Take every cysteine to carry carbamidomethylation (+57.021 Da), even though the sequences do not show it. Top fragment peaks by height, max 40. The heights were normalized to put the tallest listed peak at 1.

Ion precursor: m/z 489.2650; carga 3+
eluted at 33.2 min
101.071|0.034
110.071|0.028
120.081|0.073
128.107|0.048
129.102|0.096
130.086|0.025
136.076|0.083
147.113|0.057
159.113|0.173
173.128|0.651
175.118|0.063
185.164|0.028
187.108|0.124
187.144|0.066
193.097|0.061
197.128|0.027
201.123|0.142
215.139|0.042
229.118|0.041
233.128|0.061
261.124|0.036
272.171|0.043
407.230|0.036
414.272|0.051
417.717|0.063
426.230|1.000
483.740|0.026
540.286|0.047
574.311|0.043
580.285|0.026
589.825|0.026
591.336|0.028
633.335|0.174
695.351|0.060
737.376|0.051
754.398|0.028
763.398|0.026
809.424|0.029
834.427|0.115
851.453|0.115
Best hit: TVSVLDPYYRPR
Chance of being right: 0.99
Next best: nothing close
Mods: none
Formula: C67H104N18O19
Explained intensity: 80%
Residues whose order the peaks leave open: T1-V2, Y9-R10
Interpreted peaks:
136.076 imm. Y
159.113 VS-CO internal
173.128 a(2)
175.118 y(1)
187.108 VS internal
201.123 b(2)
229.118 LD internal
233.128 PY-CO internal
261.124 PY internal
272.171 y(2)
417.717 y(6)-NH3^2+
426.230 y(6)^2+
483.740 y(7)^2+
540.286 y(8)^2+
574.311 y(4)-NH3
580.285 PYYR internal
589.825 y(9)^2+
591.336 y(4)
633.335 y(10)^2+
737.376 y(5)-NH3
754.398 y(5)
834.427 y(6)-NH3
851.453 y(6)

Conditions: Fragmentation method: HCD. Sample: chemically synthesised peptides.